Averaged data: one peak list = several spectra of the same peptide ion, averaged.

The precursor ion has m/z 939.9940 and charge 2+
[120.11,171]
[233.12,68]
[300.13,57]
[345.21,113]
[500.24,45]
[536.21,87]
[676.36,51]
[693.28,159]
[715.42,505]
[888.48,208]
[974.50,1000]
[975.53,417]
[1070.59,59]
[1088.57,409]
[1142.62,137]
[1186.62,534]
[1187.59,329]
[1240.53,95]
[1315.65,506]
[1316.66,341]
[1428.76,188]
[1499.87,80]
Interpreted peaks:
ion	m/z
y10	974.50
y12	1186.62
y13	1315.65
y7	715.42
y10 iso1	975.53
y13 iso1	1316.66
y12 iso1	1187.59
b8-NH3	888.48
y14	1428.76
b6	693.28
y3	345.21
a5	536.21
y15	1499.87
y11-NH3	1070.59
b6-NH3	676.36
Likeliest peptide: YDTALEVLSGDLGSLLGR
Reliability: high, 90%
PTMs: none; Molecular formula: C82H135N21O29; Calculated mass: 1877.9735 Da; Order not fixed by the main ion series: Y1-T3, V7-L8, S9-D11, L12-L15, L16-R18

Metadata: Species of origin: Zea mays. Fragmented by HCD. Fragment tolerance: 0.5 m/z.